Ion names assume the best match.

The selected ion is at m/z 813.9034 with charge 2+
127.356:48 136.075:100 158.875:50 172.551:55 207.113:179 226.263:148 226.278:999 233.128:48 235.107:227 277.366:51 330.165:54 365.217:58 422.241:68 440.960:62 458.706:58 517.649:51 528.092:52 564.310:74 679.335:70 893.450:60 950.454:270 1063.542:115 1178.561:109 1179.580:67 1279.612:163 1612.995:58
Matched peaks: y3 at 365.22 | y4 at 422.24 | y6 at 564.31 | y7 at 679.34 | y9 at 893.45 | y10 at 950.45 | y11 at 1063.54 | y12 at 1178.56 | y13 at 1279.61 | b2 at 235.11 | a2 at 207.11 | int LTD at 330.17 | imm(Y) at 136.08
Putative peptide: AYLTDLGDVDAAGFAK (confidence 0.99)
PTMs: none; Intensity explained: 47%; Protein's organism: Chlamydomonas reinhardtii; Measured neutral mass: 1625.792 Da; Order not fixed by the main ion series: A1-Y2, D8-V9, F14-K16

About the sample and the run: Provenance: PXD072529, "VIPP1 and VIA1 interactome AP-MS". Species in the dataset: Synechocystis sp. PCC 6803 and Chlamydomonas reinhardtii. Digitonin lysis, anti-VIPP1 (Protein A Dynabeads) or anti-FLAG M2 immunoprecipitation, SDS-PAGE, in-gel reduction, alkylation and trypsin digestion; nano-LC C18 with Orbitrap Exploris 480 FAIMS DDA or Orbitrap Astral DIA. Recorded for this sample: extract: co-immunoprecipitation eluate, in-gel trypsin digest. Digest: trypsin. Acquired with HCD fragmentation.